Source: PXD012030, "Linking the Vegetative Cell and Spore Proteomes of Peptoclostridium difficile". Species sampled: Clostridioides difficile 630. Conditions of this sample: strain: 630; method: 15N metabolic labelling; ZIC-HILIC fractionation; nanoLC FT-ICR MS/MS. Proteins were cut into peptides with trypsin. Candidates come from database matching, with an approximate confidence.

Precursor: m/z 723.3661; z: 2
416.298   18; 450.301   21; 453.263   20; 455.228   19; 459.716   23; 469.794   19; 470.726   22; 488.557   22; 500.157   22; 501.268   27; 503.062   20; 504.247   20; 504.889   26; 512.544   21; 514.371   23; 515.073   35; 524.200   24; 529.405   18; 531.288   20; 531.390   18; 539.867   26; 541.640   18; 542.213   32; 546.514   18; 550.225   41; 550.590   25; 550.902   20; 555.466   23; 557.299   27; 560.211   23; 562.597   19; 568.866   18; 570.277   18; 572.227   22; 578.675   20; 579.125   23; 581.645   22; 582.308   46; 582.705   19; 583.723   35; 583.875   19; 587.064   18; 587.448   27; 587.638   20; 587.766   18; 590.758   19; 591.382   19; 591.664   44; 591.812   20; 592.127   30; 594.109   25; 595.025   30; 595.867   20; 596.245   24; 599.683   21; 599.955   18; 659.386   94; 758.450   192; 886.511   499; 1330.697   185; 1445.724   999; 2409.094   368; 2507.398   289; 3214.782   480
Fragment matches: precursor (1445.724), y7 (886.511), y6 (758.450), y11 (1330.697), y5 (659.386), b5-H2O (542.213), y8++ (501.268), b5 (560.211), y3 (416.298)
Peptide: DLSEDQVNELRK (prob. 0.99)
Theoretical neutral mass: 1444.7158 Da; Precursor error: +1.3 ppm; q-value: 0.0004; Taxon: Clostridioides difficile; Precursor neutral mass: 1444.718 Da